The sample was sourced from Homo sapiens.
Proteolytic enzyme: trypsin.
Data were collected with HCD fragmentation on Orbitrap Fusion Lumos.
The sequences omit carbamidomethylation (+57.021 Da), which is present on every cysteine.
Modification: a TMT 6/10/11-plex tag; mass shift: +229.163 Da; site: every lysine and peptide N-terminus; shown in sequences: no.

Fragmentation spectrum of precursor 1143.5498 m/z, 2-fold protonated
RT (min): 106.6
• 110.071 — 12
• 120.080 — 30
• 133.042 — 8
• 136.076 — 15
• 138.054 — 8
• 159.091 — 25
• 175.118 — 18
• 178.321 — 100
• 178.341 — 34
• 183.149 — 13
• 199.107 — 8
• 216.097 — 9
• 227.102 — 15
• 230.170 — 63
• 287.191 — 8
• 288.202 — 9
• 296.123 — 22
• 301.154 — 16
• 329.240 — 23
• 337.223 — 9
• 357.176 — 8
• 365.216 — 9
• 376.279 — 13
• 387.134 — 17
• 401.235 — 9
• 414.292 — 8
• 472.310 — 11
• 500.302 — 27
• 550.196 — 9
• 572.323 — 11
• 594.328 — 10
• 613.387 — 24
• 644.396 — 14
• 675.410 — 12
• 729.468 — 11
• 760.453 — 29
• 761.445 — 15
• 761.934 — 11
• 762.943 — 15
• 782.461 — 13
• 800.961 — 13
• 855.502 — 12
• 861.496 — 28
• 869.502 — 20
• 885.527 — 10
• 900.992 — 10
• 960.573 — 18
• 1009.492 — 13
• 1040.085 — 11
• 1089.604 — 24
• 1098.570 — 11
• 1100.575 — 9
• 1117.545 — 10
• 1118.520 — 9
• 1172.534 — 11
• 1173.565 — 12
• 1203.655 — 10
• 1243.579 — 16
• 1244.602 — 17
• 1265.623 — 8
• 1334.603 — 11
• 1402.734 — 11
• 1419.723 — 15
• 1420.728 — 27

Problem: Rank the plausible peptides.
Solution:
1) GNVLFTVENTDPECYWL (99%)

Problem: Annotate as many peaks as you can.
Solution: b(1) (287.19); b(2) (401.24); b(3) (500.30); b(4) (613.39); b(5) (760.45); b(6) (861.50); b(7) (960.57); b(8) (1089.60); b(9) (1203.66); b(11) (1419.72); a(3) (472.31); int. PEC (387.13); int. PECY (550.20); immonium F (120.08); immonium C(cam) (133.04); immonium Y (136.08); immonium W (159.09); whole tag (230.17)